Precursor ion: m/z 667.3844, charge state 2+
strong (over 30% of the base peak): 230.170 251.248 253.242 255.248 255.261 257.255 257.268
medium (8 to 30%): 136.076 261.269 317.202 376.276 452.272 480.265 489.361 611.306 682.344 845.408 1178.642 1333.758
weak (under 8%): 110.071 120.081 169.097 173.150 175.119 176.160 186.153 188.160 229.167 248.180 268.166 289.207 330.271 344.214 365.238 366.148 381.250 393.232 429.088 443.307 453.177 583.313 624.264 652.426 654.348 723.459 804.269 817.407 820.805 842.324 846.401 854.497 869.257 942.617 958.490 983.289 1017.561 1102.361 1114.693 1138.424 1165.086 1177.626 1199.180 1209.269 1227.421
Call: [TMT6plex]-SYMAYIK[TMT6plex]
Chance of being right: 0.99
Modified residues: a TMT 6/10/11-plex tag on the N-terminus and a TMT 6/10/11-plex tag on K7 | Elemental formula: C57[13C]8H102N10[15N]2O15S | Protein match: Translationally-controlled tumor protein homolog (A0A3Q2D464) | Position in protein: 85-91 | Neutral mass: 1332.754 Da
Identified fragments: imm Y (136.076); whole tag (230.170); a1 (289.207); b1 (317.202); internal YMA (366.148); y1 (376.276); a2 (452.272); b2 (480.265); y2 (489.361); a3 (583.313); b3 (611.306); y3 (652.426); a4 (654.348); b4 (682.344); y4 (723.459); a5 (817.407); b5 (845.408); y5 (854.497); b6 (958.490); y6 (1017.561); p (1333.758)

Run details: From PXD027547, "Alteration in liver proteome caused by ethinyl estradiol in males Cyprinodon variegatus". Biological source: Cyprinodon variegatus. Peptides were generated by digestion with trypsin. For these measurements the instrument was LTQ Orbitrap Elite.